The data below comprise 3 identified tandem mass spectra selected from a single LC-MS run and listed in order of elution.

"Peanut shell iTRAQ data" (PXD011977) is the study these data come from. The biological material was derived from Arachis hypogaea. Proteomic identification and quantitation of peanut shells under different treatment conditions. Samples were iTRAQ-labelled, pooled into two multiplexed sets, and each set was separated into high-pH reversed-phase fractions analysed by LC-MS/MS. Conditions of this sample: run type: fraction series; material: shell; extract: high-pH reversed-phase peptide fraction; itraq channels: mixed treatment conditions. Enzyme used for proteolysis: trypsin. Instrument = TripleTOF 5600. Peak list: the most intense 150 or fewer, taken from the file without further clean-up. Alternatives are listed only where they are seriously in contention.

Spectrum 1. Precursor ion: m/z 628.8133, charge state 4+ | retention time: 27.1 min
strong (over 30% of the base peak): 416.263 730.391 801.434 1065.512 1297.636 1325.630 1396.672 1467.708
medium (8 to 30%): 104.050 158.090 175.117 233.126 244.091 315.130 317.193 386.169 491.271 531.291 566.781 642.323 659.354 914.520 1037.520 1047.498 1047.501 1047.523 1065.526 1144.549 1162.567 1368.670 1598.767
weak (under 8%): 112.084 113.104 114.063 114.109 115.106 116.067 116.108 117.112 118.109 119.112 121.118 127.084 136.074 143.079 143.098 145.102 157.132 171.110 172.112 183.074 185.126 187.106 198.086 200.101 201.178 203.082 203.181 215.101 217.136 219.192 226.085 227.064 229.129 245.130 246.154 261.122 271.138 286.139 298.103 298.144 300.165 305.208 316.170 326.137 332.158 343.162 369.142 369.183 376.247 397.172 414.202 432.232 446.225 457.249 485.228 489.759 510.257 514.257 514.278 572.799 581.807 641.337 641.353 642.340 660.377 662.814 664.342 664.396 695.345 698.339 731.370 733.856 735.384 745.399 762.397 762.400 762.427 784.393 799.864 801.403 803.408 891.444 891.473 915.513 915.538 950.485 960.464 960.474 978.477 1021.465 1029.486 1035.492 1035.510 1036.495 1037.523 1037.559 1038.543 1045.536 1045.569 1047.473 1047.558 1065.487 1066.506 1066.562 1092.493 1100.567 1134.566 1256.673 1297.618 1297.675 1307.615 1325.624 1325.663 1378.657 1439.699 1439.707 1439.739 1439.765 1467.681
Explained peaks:
imm(M) 104.05
reporter 113.10
reporter 114.11
reporter 115.11
reporter 116.11
reporter 117.11
reporter 118.11
reporter 119.11
reporter 121.12
imm(Y) 136.07
y(1)-17 158.09
y(1) 175.12
internal DV-28 187.11
internal DV 215.10
internal ML-28 217.14
y(2)-17 229.13
internal QD 244.09
internal ML 245.13
y(2) 246.15
internal PY 261.12
internal AAQ 271.14
internal DVA 286.14
y(3)-17 300.17
internal AQD 315.13
internal AML 316.17
y(3) 317.19
internal PYA 332.16
internal QDV 343.16
b(1) 376.25
internal AAQD 386.17
internal AQDV 414.20
y(4) 416.26
b(5)^2 446.23
b(2) 491.27
y(5)-17 514.26
y(10)-18^2 514.28
y(5) 531.29
y(6)-18 641.34
y(6)-17 642.32
y(6)-18 isotope 642.34
y(6) 659.35
y(7) 730.39
b(4) 762.40
y(8)-17 784.39
b(12)^2 799.86
y(8) 801.43
b(5) 891.44
y(9) 914.52
a(6) 950.49
b(6)-18 960.47
b(6) 978.48
a(7) 1037.52
y(10) 1045.54
b(7)-18 1047.50
b(7) 1065.51
b(7) isotope 1066.51
a(8) 1134.57
b(8)-18 1144.55
b(8) 1162.57
a(9) 1297.64
b(9)-18 1307.62
b(9) 1325.63
a(10) 1368.67
b(10)-18 1378.66
b(10) 1396.67
a(11) 1439.71
b(11) 1467.71
b(12) 1598.77
Top candidate: (+304.21)-ADRDESSPYAAMLAAQDVAAR
Estimated confidence: 0.99
Competing matches: none close
Intensity explained: 78%; Residues the ladder does not order: R3-D4

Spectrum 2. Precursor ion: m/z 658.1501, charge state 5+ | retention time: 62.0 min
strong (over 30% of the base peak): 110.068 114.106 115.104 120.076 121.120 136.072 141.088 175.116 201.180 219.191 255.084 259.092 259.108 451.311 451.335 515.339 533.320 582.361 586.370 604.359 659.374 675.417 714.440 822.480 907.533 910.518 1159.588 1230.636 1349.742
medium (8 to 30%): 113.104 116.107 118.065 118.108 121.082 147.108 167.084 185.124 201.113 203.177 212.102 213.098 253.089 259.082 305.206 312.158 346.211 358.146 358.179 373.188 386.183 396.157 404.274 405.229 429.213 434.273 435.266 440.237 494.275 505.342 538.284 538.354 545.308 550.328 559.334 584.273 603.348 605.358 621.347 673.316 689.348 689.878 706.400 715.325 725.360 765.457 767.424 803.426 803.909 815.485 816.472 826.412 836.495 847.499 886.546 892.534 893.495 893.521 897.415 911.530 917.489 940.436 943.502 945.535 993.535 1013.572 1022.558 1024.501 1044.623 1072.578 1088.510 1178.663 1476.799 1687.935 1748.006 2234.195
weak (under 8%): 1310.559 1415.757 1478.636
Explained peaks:
reporter 113.10
reporter 114.11
reporter 115.10
reporter 116.11
reporter 118.11
reporter 121.12
y(1) 451.31
y(2) 582.36
b(10)^2 689.35
b(4) 765.46
b(12)^2 803.43
b(5) 836.50
b(6) 907.53
b(8) 1159.59
b(9) 1230.64
b(11) 1476.80
Top candidate: (+304.21)-FEALAAHDAFVETSGALNTIAASLMK(+304.21)
Estimated confidence: 0.90
Competing matches: none close
Intensity explained: 21%; Residues the ladder does not order: F1-L4, H7-D8, T13-L24

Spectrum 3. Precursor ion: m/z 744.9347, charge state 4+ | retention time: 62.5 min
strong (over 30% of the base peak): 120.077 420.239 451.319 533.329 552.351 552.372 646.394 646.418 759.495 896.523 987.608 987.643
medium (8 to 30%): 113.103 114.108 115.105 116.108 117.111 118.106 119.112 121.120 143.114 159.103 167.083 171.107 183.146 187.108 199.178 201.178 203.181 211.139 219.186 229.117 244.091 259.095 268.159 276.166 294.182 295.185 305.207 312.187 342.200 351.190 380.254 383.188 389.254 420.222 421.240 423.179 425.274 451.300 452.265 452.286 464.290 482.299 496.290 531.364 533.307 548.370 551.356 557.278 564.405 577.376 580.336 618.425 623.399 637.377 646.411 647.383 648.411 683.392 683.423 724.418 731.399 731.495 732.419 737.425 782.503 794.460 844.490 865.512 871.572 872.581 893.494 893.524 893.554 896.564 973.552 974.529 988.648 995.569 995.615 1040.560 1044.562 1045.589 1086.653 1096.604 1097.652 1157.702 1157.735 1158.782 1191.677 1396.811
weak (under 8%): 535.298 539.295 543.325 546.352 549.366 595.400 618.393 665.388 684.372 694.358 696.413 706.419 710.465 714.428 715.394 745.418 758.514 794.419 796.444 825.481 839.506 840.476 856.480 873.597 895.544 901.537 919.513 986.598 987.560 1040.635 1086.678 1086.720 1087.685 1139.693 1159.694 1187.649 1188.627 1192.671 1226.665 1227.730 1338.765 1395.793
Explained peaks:
reporter 113.10
reporter 114.11
reporter 115.11
reporter 116.11
reporter 117.11
reporter 118.11
reporter 119.11
reporter 121.12
y(3)^2 342.20
b(1) 420.24
b(1) isotope 421.24
internal PLTL 425.27
y(1) 451.32
internal PLTLG 482.30
b(2) 533.33
y(2) 552.37
a(3) 618.43
b(3) 646.41
y(3)-18 665.39
y(3) 683.42
a(4) 731.50
b(4) 759.50
y(13)-18^2 796.44
y(5) 839.51
b(5) 872.58
y(6) 896.52
y(15)-18^2 901.54
y(17)-18^2 986.60
b(6) 987.61
y(7) 995.57
y(18)-17^2 1044.56
b(7) 1086.65
b(8)-18 1139.69
b(8) 1157.70
y(10) 1338.77
y(11) 1395.79
Top candidate: (+304.21)-DILLLDVAPLTLGIETVGGVMTK(+304.21)
Estimated confidence: 0.99
Competing matches: none close
Intensity explained: 38%; Residues the ladder does not order: P9-L12, I14-T16, G19-V20